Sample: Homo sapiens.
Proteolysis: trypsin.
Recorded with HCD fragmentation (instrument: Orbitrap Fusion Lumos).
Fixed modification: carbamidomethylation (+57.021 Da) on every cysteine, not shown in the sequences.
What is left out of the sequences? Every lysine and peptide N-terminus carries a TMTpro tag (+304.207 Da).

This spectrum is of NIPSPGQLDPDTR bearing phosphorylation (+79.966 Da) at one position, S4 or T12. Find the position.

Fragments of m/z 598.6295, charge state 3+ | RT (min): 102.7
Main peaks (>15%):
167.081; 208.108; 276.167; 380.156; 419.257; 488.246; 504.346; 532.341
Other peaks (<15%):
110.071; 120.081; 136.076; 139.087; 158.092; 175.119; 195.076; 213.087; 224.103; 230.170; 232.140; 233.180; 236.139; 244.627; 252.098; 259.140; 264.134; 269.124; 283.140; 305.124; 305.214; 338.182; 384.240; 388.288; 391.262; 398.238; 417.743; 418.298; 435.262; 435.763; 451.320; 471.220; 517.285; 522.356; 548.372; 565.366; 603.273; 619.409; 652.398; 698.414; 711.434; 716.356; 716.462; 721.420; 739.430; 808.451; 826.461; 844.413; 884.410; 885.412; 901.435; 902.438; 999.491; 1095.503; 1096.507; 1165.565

S4 fits y2 at 276.167, y4 at 488.246 and y8 at 901.435; the alternative, T12, fails to. Assigned site S4: NIPS[+79.9663]PGQLDPDTR.

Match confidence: 0.99
Assignments: [(158.092, "y1-17"), (175.119, "y1"), (213.087, "int(DP)"), (244.627, "y4^2"), (259.140, "y2-17"), (276.167, "y2"), (283.140, "int(PGQ)"), (305.214, "cleaved tag"), (391.262, "a1"), (419.257, "b1"), (471.220, "y4-17"), (488.246, "y4"), (504.346, "a2"), (532.341, "b2"), (603.273, "y5"), (698.414, "b4-98"), (716.356, "y6"), (844.413, "y7"), (884.410, "y8-17"), (885.412, "y8-17 M+1"), (901.435, "y8")]